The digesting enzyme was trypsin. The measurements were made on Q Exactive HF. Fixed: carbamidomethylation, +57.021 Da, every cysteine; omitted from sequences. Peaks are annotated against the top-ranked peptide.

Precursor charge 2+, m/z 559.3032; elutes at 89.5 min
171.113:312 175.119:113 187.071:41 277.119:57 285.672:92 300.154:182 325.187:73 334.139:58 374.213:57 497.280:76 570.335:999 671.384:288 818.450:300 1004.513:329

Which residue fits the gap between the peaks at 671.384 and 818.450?
The match is phenylalanine (F): gap 147.066, residue mass 147.068.

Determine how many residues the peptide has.
10 residues.

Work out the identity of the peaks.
{"y1 +R": 175.119, "y3 +QA": 374.213, "y5 +PV": 570.335, "y5++": 285.672, "y6 +T": 671.384, "y7 +F": 818.450, "y9 +GE": 1004.513, "b2 +IG": 171.113, "b3 +E": 300.154, "GE internal": 187.071, "EF internal": 277.119, "PVQ internal": 325.187, "GEF internal": 334.139}

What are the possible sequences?
IGEFTPVQAR - firm